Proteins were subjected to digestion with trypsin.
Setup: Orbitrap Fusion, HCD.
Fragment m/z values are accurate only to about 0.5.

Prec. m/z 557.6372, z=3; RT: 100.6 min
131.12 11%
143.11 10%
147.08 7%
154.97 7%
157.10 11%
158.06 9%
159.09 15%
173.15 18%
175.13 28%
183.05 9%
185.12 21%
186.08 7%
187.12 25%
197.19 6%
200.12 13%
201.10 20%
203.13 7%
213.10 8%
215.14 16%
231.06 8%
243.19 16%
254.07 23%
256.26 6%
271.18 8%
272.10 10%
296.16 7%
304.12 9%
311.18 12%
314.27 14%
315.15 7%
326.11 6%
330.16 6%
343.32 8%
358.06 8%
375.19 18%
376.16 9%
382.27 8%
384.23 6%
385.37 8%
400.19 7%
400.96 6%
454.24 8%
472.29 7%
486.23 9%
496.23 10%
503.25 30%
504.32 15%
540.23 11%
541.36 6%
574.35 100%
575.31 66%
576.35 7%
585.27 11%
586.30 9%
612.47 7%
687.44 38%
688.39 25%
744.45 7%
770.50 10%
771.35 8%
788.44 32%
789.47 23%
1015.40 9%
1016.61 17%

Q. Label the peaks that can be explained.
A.
a2	131.12
y1-H2O	157.10
b2	159.09
y1	175.13
b3-H2O	254.07
b3	272.10
y2	304.12
y3	375.19
b5-H2O	454.24
b5	472.29
y4-NH3	486.23
y4	503.25
y5	574.35
b6	585.27
y6	687.44
b9 or y7-H2O	770.50
y7	788.44

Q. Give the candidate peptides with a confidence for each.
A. ASLEALAGGLTLAQAER
Match confidence: 99%
Other contenders: -